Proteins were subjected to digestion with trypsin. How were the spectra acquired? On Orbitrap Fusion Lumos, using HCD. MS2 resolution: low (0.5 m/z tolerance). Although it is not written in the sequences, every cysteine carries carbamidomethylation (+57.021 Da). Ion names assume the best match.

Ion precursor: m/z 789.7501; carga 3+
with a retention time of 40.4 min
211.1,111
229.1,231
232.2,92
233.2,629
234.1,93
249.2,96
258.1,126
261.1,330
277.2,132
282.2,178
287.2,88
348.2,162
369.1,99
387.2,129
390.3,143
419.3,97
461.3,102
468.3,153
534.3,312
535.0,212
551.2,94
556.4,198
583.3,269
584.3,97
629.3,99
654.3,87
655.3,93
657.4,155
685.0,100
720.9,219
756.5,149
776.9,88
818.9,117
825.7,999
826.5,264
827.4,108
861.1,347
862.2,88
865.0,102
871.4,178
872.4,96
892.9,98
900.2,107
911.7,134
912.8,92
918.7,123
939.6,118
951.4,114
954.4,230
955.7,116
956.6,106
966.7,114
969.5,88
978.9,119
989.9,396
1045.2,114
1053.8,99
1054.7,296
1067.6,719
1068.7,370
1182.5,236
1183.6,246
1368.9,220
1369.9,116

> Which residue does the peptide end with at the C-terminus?
Arginine, written R.

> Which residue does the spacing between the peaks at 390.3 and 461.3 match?
Spacing 71.0 -> alanine (A), residue mass 71.0.

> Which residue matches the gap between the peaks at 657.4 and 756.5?
With a residue mass of 99.1, valine (V) matches the gap of 99.1.

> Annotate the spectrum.
  232.2 y2
  556.4 y5
  657.4 y6
  756.5 y7
  871.4 y8
  1067.6 y10
  534.3 y10++
  1182.5 y11
  685.0 y12++
  720.9 y13++
  776.9 y14++
  825.7 y15++
  861.1 y16++
  918.7 y17++
  989.9 y19++
  261.1 b2
  390.3 b3
  461.3 b4
  629.3 b6-H2O
  233.2 a2
  872.4 y8 M+1

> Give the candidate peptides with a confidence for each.
IFEAADAPIAWDPVDVTPVKGR
ID confidence: near certain

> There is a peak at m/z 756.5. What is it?
m/z 756.5 represents y7, namely the last 7 residues (VTPVKGR), charge 1+.

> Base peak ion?
m/z 825.7 is due to y15++, that is, the last 15 residues (PIAWDPVDVTPVKGR), charge 2+.

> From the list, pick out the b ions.
b2, b3 and b4.

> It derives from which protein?
Probable isocitrate dehydrogenase [NAD] subunit alpha, mitochondrial (idha-1, Q93714), residues 46 to 67.